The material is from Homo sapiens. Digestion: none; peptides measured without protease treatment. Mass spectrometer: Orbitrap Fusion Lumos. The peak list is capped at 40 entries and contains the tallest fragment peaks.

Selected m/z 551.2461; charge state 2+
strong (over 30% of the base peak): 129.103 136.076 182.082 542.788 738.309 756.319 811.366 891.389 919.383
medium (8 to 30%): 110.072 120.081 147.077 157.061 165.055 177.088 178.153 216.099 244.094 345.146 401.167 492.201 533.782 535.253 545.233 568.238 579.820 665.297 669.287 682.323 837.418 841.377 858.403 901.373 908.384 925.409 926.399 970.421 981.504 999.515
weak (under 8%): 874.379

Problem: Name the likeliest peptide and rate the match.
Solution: {"NEKYFENSA": "99%"}

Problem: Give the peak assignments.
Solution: 136.076 = imm. Y | 811.366 = b6 | 177.088 = y2 | 925.409 = b7 | 682.323 = b5 | 244.094 = b2 | 858.403 = y7 | 841.377 = y7-17 | 120.081 = imm. F | 535.253 = b4 | 908.384 = b7-17 | 216.099 = a2 | 970.421 = y8-17 | 665.297 = b5-17

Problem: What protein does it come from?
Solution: Centrosomal protein of 295 kDa (CEP295, Q9C0D2), residues 2344 to 2352.

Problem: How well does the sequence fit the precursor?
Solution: By calculation the m/z is 551.2460, which means an error of +0.2 ppm.